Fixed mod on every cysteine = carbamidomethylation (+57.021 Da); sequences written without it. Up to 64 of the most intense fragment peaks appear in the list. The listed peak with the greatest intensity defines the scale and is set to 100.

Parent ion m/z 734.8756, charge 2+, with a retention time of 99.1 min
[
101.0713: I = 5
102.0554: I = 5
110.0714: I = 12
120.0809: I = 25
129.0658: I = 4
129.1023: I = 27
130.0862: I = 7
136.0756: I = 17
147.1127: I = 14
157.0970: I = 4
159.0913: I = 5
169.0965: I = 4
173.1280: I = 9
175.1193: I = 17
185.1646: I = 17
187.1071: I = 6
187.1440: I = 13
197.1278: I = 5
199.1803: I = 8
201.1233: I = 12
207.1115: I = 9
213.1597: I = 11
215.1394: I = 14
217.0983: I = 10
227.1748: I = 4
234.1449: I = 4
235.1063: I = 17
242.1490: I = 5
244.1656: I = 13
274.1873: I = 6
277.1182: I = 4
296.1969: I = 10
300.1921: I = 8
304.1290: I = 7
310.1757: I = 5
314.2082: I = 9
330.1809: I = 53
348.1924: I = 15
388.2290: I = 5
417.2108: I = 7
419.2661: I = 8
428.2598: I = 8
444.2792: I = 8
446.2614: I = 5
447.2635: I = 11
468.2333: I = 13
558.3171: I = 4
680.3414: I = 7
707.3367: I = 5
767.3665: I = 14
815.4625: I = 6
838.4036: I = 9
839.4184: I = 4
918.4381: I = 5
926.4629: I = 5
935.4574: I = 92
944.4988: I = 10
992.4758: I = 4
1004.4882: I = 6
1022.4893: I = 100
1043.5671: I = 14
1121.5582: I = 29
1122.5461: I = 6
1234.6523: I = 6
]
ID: FSLVSPASYENVR (near certain, 99%)
Modified residues: none; Chemical formula: C66H101N17O21; Calculated mass: 1467.7358 Da; Precursor mass error: +0.6 ppm; Intensity explained: 67%; Protein: Ras-related C3 botulinum toxin substrate 2 (Rac2, Q05144); Peptide ends: one end was not made by the enzyme; Residues the ladder does not order: F1-S2, Y9-E10
Peak assignments: {"immonium E": 102.06, "immonium F": 120.08, "immonium Y": 136.08, "int(PA)": 169.10, "int(SL-CO)": 173.13, "y1": 175.12, "int(LV-CO)": 185.16, "int(VS)": 187.11, "int(SL)": 201.12, "a2": 207.11, "int(LV)": 213.16, "b2-H2O": 217.10, "b2": 235.11, "y2": 274.19, "int(SLV)": 300.19, "b3-H2O": 330.18, "b3": 348.19, "y3": 388.23, "a4": 419.27, "b4": 447.26, "y8 2+": 468.23, "y5": 680.34, "y6": 767.37, "y7": 838.40, "y8-NH3": 918.44, "y8": 935.46, "y9-H2O": 1004.49, "y9": 1022.49, "y10": 1121.56, "y11": 1234.65}

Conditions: The biological material was derived from Mus musculus. Sample details: genotype: wild type; material: spleen; extract: integral membrane fraction (carbonate-extracted); time: adult. Digest: trypsin.